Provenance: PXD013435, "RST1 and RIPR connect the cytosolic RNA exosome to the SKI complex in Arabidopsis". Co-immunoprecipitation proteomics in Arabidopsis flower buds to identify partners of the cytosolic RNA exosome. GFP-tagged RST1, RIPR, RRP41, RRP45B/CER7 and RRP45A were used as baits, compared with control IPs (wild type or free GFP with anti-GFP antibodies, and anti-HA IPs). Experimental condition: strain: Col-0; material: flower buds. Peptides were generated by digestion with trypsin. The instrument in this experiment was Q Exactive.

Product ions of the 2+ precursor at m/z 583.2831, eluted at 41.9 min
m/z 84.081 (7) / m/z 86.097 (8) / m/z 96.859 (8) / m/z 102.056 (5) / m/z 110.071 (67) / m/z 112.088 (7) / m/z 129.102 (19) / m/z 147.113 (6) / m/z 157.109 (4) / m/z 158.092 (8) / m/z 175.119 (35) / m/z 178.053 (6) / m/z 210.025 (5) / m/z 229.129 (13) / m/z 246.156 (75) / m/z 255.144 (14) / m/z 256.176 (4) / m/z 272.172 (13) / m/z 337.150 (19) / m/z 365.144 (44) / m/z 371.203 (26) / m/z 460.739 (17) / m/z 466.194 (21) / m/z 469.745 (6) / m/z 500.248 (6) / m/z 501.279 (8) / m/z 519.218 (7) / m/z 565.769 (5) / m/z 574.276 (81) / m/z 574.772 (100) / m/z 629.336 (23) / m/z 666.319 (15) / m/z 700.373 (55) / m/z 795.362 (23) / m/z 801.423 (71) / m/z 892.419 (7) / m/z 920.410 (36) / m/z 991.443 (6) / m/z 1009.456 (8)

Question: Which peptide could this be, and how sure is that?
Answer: RVDEGFSEAR (high, 99%)

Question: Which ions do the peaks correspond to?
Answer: 102.056 [imm. E]; 112.088 [imm. R-NH3]; 157.109 [y1-H2O]; 158.092 [y1-NH3]; 175.119 [y1]; 229.129 [y2-NH3]; 246.156 [y2]; 256.176 [b2]; 371.203 [b3]; 500.248 [b4]; 574.276 [p-H2O(2+)]; 574.772 [p-NH3(2+)]; 666.319 [y6]; 795.362 [y7]; 892.419 [a8]; 920.410 [b8]; 991.443 [b9]; 1009.456 [y9]

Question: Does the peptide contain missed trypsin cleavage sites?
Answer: The missed-cleavage count is 1, with no cut after R1.

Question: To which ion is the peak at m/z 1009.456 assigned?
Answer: The ion observed at m/z 1009.456 is y9. It represents the last 9 residues (VDEGFSEAR), charge 1+.